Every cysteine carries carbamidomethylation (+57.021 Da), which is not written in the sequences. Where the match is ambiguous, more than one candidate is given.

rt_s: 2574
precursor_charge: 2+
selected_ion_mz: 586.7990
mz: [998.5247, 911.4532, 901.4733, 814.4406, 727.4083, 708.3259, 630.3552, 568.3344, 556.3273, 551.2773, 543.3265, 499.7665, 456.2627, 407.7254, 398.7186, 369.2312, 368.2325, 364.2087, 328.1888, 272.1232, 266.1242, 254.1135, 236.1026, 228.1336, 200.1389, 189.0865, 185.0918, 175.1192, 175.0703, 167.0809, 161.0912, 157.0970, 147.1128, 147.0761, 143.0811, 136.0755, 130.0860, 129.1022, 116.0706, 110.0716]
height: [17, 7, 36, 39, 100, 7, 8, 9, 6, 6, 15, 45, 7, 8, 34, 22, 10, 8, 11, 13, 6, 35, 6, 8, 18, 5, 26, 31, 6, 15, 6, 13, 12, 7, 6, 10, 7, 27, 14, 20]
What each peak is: 175.1192 = y1; 543.3265 = y5; 630.3552 = y6; 727.4083 = y7; 364.2087 = y7++; 814.4406 = y8; 407.7254 = y8++; 901.4733 = y9; 998.5247 = y10; 499.7665 = y10++; 175.0703 = b2; 272.1232 = b3; 398.7186 = y8-H2O++; 254.1135 = b3-H2O; 147.0761 = a2; 157.0970 = int(SP-CO); 167.0809 = int(SP-H2O); 185.0918 = int(SP)
First choice: SSPSSPSPTLGR (very strong, 99%)
Modified residues: none; Formula: C48H81N15O19; Calculated mass: 1171.5833 Da; Precursor error: +0.1 ppm; Bonds covered: 7 of 11; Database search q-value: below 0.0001; Taxon: Mus musculus; Residues whose order the peaks leave open: P8-G11

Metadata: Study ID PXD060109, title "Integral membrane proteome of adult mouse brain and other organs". Sample species: Mus musculus. Sample conditions: genotype: wild type; material: spleen; extract: integral membrane fraction (carbonate-extracted); time: adult. Cleaved with trypsin.